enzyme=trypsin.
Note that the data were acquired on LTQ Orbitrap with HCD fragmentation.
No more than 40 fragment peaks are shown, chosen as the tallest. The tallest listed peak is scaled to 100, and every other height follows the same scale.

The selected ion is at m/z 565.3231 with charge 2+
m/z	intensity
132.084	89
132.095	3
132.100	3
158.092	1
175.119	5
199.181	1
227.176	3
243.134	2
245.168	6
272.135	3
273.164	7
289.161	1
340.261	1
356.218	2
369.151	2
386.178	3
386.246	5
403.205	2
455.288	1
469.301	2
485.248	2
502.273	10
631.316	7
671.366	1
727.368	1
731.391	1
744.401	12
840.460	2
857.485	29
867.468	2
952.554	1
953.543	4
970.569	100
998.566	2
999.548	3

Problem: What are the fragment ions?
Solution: 175.119 -> y1 +R, 289.161 -> y2 +N, 403.205 -> y3 +N, 502.273 -> y4 +V, 631.316 -> y5 +E, 744.401 -> y6 +L, 857.485 -> y7 +L, 970.569 -> y8 +I, 273.164 -> b2 +[+28.0313]-MI, 386.246 -> b3 +L, 158.092 -> y1-NH3, 272.135 -> y2-NH3, 386.178 -> y3-NH3, 485.248 -> y4-NH3, 727.368 -> y6-NH3, 840.460 -> y7-NH3, 952.554 -> y8-H2O, 953.543 -> y8-NH3, 132.084 -> a1, 245.168 -> a2, 199.181 -> internal IL-CO, 227.176 -> internal IL, 243.134 -> internal LE, 340.261 -> internal ILL, 356.218 -> internal LLE, 455.288 -> internal LLEV, 469.301 -> internal ILLE

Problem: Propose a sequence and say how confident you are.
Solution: [+28.0313]-MILLEVNNR
How sure: 0.90
Runners-up: none

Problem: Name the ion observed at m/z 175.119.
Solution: Peak m/z 175.119 -> y1: the last residue (R), charge 1+.

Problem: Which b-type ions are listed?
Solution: b2 and b3.

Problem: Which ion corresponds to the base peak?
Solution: It is y8 at m/z 970.569: the last 8 residues (ILLEVNNR), charge 1+.

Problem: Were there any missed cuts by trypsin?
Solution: No missed cleavages.